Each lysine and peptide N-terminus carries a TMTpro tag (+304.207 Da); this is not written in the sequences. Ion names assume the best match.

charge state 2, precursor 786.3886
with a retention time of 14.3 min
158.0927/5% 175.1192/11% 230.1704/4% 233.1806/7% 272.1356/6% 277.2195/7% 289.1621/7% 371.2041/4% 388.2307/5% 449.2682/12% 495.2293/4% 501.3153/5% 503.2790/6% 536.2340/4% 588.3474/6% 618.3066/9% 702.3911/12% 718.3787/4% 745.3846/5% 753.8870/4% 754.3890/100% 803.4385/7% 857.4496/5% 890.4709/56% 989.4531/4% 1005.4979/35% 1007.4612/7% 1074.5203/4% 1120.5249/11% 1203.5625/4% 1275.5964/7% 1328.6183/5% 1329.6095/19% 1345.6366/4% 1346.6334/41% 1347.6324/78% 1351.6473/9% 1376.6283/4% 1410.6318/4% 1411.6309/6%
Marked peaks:
mz,ion
158.0927,y1-NH3+
175.1192,y1+
272.1356,y3-NH3+
289.1621,y3+
371.2041,y4-NH3+
388.2307,y4+
501.3153,y5+
503.2790,b2-CH4SO+
588.3474,y6+
618.3066,b3-CH4SO+
702.3911,y7+
754.3890,precursor-CH4SO++
803.4385,y8+
890.4709,y9+
1005.4979,y10+
1007.4612,b7-CH4SO+
1120.5249,y11+
Interpretation: M(ox)DDSTNSLVGGR 99%
Modified residues: oxidation on M1
Formula: C56[13C]7H107N17[15N]2O25S
Calculated mass: 1570.7582 Da
Mass error: +2.8 ppm
Backbone bonds with an ion: 10 of 11
From protein: Starch-binding domain-containing protein 1 (Stbd1, Q8C7E7)
Location: 217-228
Taxon: Mus musculus
Precursor neutral mass: 1570.763 Da

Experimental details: Sample from Mus musculus. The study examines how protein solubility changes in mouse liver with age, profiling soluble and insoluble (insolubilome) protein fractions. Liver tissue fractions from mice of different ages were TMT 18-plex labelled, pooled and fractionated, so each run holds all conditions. Digestion: trypsin. The measurements used Orbitrap Exploris 480 as the mass spectrometer and HCD for fragmentation.